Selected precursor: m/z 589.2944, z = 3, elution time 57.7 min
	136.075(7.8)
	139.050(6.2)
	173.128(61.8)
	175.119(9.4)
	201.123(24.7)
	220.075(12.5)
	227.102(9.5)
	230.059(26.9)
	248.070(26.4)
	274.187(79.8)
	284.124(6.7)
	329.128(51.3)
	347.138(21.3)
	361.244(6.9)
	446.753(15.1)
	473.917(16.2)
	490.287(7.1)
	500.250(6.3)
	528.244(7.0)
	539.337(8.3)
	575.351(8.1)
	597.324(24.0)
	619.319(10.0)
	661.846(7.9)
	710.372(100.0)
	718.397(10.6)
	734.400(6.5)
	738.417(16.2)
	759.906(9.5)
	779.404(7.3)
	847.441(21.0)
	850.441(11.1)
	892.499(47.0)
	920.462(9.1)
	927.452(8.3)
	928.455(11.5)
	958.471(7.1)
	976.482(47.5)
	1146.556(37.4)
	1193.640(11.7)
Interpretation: C[Carbamidomethyl]SVPEGPFPGHLVDVR
Probability: 99%
Next best: none close
Mods: carbamidomethylation on C1 | Formula: C78H120N22O23S | Error: -0.2 ppm | Explained intensity: 60% | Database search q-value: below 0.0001
Peak annotations:
	136.075(7.8) ?
	139.050(6.2) ?
	173.128(61.8) ?
	175.119(9.4) y1
	201.123(24.7) ?
	220.075(12.5) a2
	227.102(9.5) internal PE
	230.059(26.9) b2-H2O
	248.070(26.4) b2
	274.187(79.8) y2
	284.124(6.7) internal PEG
	329.128(51.3) b3-H2O
	347.138(21.3) b3
	361.244(6.9) ?
	446.753(15.1) y8++
	473.917(16.2) y13+++
	490.287(7.1) ?
	500.250(6.3) ?
	528.244(7.0) internal PEGPF
	539.337(8.3) ?
	575.351(8.1) ?
	597.324(24.0) y11++
	619.319(10.0) internal PGHLVD
	661.846(7.9) y12++
	710.372(100.0) y13++
	718.397(10.6) ?
	734.400(6.5) ?
	738.417(16.2) ?
	759.906(9.5) y14++
	779.404(7.3) ?
	847.441(21.0) ?
	850.441(11.1) ?
	892.499(47.0) y8
	920.462(9.1) ?
	927.452(8.3) ?
	928.455(11.5) ?
	958.471(7.1) ?
	976.482(47.5) ?
	1146.556(37.4) ?
	1193.640(11.7) y11

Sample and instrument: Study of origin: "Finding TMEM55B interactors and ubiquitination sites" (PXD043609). The biological material was derived from Homo sapiens. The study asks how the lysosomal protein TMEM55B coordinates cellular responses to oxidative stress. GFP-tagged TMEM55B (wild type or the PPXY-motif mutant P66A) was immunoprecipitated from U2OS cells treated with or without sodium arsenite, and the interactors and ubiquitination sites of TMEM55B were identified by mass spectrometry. Sample conditions: strain: U2OS; material: cells; genotype: overexpression of TMEM55B-GFP; extract: GFP immunoprecipitation, gel bands. Enzymatic digestion was performed using trypsin. The spectra come from Orbitrap Fusion Lumos, and fragmentation was by HCD.